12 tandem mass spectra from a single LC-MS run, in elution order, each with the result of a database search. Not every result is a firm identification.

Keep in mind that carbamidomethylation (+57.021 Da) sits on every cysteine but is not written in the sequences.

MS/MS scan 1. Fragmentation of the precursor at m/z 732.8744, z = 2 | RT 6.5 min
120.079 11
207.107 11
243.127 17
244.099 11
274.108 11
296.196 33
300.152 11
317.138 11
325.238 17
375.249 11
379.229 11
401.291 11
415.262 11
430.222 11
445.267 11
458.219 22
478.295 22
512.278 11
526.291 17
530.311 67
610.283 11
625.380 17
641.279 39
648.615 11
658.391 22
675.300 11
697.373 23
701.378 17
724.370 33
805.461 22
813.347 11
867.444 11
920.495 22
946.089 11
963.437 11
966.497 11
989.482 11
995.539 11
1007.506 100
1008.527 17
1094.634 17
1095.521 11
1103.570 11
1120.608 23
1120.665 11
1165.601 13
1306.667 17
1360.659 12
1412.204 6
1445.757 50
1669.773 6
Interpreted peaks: none
Assignment: unknown

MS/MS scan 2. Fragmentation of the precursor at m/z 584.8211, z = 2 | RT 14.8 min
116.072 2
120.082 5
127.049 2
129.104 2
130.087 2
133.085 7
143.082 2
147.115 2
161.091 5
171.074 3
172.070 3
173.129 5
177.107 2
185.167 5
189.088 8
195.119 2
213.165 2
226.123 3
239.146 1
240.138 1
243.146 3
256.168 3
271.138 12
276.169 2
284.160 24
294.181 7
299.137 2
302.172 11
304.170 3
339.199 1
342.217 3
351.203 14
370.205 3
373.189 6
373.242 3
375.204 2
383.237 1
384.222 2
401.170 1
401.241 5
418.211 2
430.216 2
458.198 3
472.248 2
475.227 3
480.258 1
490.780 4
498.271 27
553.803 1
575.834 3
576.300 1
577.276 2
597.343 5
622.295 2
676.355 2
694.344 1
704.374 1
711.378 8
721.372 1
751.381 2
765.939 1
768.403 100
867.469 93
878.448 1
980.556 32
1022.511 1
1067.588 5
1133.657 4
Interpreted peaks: none
Assignment: unknown

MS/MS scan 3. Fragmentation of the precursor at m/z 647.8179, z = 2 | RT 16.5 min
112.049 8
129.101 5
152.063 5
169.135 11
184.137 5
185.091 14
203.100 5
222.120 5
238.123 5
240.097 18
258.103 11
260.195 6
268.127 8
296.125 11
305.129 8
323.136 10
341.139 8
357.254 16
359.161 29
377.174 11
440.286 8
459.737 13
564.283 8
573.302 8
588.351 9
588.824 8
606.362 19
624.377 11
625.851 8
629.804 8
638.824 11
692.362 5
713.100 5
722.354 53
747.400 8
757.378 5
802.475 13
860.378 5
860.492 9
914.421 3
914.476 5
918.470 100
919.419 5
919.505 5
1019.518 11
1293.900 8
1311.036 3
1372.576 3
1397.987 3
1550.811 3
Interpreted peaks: 260.195: y2 +LK; 357.254: y3 +P; 722.354: y6 +PST[+79.9663]; 918.470: y8 +PV; 459.737: y8²⁺; 1019.518: y9 +T; 377.174: b4; 757.378: b8; 129.101: y1-H2O; 440.286: y4-H3PO4; 624.377: y6-H3PO4; 359.161: b4-H2O; 638.824: parent-H2O²⁺; 185.091: internal-PS
Assignment: SSTTPVPST[+79.9663]PLK (highly likely, 95%)
PTMs: phosphorylation on T9 | Calculated monoisotopic mass: 1293.6217 Da | Matched intensity: 52%

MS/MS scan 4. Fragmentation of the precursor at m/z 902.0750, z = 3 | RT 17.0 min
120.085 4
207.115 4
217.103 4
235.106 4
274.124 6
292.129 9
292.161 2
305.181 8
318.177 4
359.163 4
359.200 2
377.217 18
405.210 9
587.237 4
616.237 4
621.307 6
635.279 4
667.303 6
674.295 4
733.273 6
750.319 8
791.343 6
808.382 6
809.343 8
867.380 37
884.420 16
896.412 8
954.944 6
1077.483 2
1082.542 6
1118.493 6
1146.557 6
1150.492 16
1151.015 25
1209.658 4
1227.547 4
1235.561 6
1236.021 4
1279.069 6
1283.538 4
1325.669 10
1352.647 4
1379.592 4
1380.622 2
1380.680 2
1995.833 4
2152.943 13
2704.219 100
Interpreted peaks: 305.181: y3 +ASK; 1146.557: y10; 954.944: y17²⁺; 2152.943: y19 +DE; 1150.492: y20²⁺ +F; 1235.561: y22²⁺ +GI; 1279.069: y23²⁺ +S; 235.106: b2 +FS; 292.129: b3 +G; 405.210: b4 +I; 667.303: b6 +FD; 1236.021: b22²⁺; 750.319: y7-NH3; 1082.542: y10-CH4SO; 1227.547: b22-NH3²⁺; 207.115: a2; 377.217: a4; 896.412: parent-NH3³⁺; 318.177: internal-GIF
Assignment: FSGIFDEGLTESQM[+15.9949]IEHM[+15.9949]SDLASK (highly likely, 90%)
PTMs: oxidation on M14 and oxidation on M18 | Calculated monoisotopic mass: 2703.2044 Da | Matched intensity: 33%

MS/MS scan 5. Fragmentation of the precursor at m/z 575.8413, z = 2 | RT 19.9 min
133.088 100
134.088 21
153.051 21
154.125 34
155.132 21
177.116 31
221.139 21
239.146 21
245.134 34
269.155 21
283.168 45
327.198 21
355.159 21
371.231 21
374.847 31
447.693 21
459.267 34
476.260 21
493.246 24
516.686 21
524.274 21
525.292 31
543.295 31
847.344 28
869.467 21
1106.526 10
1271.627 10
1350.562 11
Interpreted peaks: none
Assignment: no peptide assigned

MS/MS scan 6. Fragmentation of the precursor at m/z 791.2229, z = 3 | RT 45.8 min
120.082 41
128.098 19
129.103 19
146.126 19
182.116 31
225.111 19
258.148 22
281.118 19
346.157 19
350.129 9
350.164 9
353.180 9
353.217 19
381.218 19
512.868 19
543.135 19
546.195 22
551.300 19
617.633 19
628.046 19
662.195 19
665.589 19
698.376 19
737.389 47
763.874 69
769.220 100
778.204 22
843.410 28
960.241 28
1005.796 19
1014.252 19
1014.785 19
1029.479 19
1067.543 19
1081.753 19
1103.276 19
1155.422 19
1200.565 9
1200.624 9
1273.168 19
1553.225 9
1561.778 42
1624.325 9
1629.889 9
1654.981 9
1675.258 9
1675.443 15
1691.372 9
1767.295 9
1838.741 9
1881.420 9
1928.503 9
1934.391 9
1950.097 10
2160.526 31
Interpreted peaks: none
Assignment: unassigned

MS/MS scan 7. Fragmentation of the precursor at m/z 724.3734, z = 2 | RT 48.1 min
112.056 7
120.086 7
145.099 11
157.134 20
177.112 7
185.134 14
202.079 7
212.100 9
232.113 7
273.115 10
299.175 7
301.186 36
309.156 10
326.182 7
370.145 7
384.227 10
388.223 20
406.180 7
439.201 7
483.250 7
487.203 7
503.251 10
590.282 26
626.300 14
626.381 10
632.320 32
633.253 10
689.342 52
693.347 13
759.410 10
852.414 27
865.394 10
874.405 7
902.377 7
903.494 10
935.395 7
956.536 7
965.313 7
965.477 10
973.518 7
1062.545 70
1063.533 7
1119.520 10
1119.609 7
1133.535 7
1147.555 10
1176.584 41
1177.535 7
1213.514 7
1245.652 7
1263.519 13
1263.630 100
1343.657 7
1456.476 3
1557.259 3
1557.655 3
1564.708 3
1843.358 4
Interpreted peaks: 301.186: y3 +PGK; 388.223: y4 +S; 503.251: y5 +D; 590.282: y6 +S; 689.342: y7 +V; 852.414: y8 +Y; 965.477: y9 +L; 1062.545: y10 +P; 1176.584: y12 +GG; 1263.630: y13 +S; 632.320: y13²⁺; 483.250: b6; 759.410: b8 +LY; 1147.555: b12; 157.134: a2
Assignment: AISGGPLYVSDSPGK (almost certain, 99%)
PTMs: none | Calculated monoisotopic mass: 1446.7355 Da | Matched intensity: 58%

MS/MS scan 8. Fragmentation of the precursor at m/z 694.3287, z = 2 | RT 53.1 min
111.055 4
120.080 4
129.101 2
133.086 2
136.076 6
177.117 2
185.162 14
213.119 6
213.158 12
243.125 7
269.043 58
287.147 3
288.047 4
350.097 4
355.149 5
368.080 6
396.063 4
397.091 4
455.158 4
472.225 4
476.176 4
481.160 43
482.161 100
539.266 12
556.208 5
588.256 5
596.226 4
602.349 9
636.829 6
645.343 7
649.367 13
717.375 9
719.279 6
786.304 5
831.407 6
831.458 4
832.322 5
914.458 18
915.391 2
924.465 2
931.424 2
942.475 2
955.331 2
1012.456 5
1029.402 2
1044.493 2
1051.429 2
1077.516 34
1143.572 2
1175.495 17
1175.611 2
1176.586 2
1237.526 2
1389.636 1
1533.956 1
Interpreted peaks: 602.349: y6; 717.375: y7 +D; 831.407: y8 +N; 1175.495: y10 +YT[+79.9663]; 588.256: y10²⁺; 213.158: b2 +LV; 786.304: b6; 1029.402: b9 +GGE; 129.101: y1-H2O; 914.458: y9-H3PO4; 1077.516: y10-H3PO4; 539.266: y10-H3PO4²⁺; 1176.586: y11-H3PO4; 931.424: b9-H3PO4; 1044.493: b10-H3PO4; 1143.572: b11-H3PO4; 185.162: a2; 645.343: parent-H3PO4²⁺; 136.076: imm Y
Assignment: LVYT[+79.9663]NDGGEIVK (almost certain, 99%)
PTMs: phosphorylation on T4 | Calculated monoisotopic mass: 1386.6432 Da | Matched intensity: 34%

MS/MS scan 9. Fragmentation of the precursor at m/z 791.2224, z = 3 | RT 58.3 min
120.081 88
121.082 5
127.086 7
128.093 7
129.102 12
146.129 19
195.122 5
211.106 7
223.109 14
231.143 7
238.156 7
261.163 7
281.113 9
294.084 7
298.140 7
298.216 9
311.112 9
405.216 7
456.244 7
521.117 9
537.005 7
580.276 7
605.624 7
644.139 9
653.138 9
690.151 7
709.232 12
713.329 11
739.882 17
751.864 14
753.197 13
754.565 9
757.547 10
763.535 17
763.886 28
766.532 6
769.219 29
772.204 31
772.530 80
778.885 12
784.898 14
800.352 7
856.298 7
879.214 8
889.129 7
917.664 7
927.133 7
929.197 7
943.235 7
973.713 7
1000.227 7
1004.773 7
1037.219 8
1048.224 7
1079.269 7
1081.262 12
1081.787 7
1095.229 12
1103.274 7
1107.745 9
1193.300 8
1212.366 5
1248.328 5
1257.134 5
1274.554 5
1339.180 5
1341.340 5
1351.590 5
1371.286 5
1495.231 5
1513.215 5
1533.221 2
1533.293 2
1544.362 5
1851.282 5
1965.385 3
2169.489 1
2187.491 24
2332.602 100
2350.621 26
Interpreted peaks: none
Assignment: not identified

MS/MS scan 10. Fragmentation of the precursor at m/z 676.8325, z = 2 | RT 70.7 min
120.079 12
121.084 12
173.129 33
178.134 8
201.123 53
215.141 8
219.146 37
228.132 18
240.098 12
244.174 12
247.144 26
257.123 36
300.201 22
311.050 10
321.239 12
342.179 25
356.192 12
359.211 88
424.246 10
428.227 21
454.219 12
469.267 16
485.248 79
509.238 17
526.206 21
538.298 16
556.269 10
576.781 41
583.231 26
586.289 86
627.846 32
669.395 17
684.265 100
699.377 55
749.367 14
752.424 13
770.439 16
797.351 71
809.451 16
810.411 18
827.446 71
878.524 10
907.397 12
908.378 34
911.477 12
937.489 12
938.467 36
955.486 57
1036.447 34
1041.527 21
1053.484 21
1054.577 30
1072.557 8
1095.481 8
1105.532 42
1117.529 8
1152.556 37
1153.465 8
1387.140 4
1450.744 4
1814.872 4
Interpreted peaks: 526.206: y4; 583.231: y5 +G; 684.265: y6 +T; 797.351: y7 +L; 1053.484: y9 +QQ; 1152.556: y10 +V; 576.781: y10²⁺; 201.123: b2 +SI; 669.395: b6; 770.439: b7 +T; 827.446: b8 +G; 342.179: y3-NH3; 428.227: y4-H3PO4; 485.248: y5-H3PO4; 586.289: y6-H3PO4; 699.377: y7-H3PO4; 907.397: y8-H2O; 908.378: y8-NH3; 955.486: y9-H3PO4; 1036.447: y9-NH3; 1054.577: y10-H3PO4; 538.298: b5-H2O; 752.424: b7-H2O; 809.451: b8-H2O; 173.129: a2; 627.846: parent-H3PO4²⁺; 215.141: internal-LT; 257.123: internal-QQ; 356.192: internal-VQQ
Assignment: SIVQQLTGS[+79.9663]PSR (highly likely, 95%)
PTMs: phosphorylation on S9 | Calculated monoisotopic mass: 1351.6497 Da | Matched intensity: 66%

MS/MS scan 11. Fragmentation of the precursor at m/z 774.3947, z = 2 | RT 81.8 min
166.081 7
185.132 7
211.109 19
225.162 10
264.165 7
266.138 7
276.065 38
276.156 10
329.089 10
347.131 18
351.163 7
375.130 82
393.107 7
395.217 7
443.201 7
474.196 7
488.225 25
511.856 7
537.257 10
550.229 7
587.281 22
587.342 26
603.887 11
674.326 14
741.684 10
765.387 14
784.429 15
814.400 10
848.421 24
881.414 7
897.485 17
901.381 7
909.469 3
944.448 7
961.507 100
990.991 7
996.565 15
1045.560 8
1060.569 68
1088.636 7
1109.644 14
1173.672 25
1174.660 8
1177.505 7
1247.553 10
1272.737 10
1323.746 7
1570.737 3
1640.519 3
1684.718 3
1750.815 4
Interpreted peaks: 276.156: y2 +EK; 587.342: y5 +PLT; 848.421: y7 +NM[+15.9949]; 961.507: y8 +I; 1060.569: y9 +V; 1173.672: y10 +I; 1272.737: y11 +V; 276.065: b2 +CD; 375.130: b3 +V; 488.225: b4 +I; 587.281: b5 +V; 814.400: b7 +IN; 765.387: parent-H2O²⁺
Assignment: CDVIVINM[+15.9949]PLTEK (almost certain, 99%)
PTMs: oxidation on M8 | Calculated monoisotopic mass: 1546.7735 Da | Matched intensity: 58%

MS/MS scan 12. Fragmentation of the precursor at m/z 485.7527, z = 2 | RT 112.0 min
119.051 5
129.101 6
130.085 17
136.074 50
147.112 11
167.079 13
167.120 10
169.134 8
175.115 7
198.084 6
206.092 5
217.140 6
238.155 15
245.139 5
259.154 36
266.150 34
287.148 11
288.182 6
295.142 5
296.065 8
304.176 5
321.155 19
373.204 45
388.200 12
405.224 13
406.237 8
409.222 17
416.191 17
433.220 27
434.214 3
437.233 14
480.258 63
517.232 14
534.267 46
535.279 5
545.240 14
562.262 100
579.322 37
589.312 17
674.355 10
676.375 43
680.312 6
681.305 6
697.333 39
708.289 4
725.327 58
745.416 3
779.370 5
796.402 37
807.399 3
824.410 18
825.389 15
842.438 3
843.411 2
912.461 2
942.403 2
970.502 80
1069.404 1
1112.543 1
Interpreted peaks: none
Assignment: unknown

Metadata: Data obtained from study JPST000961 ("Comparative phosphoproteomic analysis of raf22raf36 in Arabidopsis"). Derived from Arabidopsis thaliana. The study examines how the Raf-like kinases Raf36 and Raf22, which act downstream of SnRK2 kinases, shape abscisic acid (ABA) signalling in Arabidopsis. Phosphoproteomes of wild-type and raf22raf36-1 double mutant plants were compared to find proteins phosphorylated downstream of these kinases. Phosphopeptide-enriched protein digests from Arabidopsis plants analysed by LC-MS/MS on a TripleTOF 5600. The protease here was trypsin. The experiment used TripleTOF 5600 as its mass spectrometer.